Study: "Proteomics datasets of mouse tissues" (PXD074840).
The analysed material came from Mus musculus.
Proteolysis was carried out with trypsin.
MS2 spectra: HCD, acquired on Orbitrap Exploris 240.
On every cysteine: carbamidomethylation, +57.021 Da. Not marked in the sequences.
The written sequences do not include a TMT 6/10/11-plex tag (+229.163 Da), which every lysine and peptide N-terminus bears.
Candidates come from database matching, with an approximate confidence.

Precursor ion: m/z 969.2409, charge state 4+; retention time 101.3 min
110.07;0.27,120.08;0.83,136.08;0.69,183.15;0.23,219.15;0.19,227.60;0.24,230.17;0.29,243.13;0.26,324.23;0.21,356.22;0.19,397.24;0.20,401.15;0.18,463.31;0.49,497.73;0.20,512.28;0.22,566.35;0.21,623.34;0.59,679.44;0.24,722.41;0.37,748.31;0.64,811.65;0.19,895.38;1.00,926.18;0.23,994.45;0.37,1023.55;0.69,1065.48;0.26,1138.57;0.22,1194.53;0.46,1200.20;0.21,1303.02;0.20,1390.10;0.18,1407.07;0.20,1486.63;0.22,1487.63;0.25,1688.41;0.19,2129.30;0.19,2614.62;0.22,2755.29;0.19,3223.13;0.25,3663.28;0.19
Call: QCDDFVAEYEPLLLEILVEVMDPGFVCSK (strong)
Modifications: only the fixed ones | Molecular formula: C169[13C]8H275N35[15N]2O53S3 | Calculated monoisotopic mass: 3872.9332 Da | Mass error: +0.3 ppm | Intensity explained: 70% | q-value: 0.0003 | Source protein: Prosaposin (Psap, Q61207) | Taxon: Mus musculus
Assignments:
110.07;0.27 <?>,120.08;0.83 <immonium F>,136.08;0.69 <immonium Y>,183.15;0.23 <?>,219.15;0.19 <?>,227.60;0.24 <?>,230.17;0.29 <intact tag>,243.13;0.26 <LE internal>,324.23;0.21 <PLL internal>,356.22;0.19 <LLE internal>,397.24;0.20 <?>,401.15;0.18 <MDPG internal>,463.31;0.49 <y(2)>,497.73;0.20 <?>,512.28;0.22 <y(7)^2>,566.35;0.21 <PLLLE internal>,623.34;0.59 <y(3)>,679.44;0.24 <PLLLEI internal>,722.41;0.37 <y(4)>,748.31;0.64 <b(4)>,811.65;0.19 <?>,895.38;1.00 <b(5)>,926.18;0.23 <?>,994.45;0.37 <b(6)>,1023.55;0.69 <y(7)>,1065.48;0.26 <b(7)>,1138.57;0.22 <y(8)>,1194.53;0.46 <b(8)>,1200.20;0.21 <?>,1303.02;0.20 <?>,1390.10;0.18 <?>,1407.07;0.20 <?>,1486.63;0.22 <b(10)>,1487.63;0.25 <b(10)+i>,1688.41;0.19 <?>,2129.30;0.19 <?>,2614.62;0.22 <?>,2755.29;0.19 <?>,3223.13;0.25 <?>,3663.28;0.19 <?>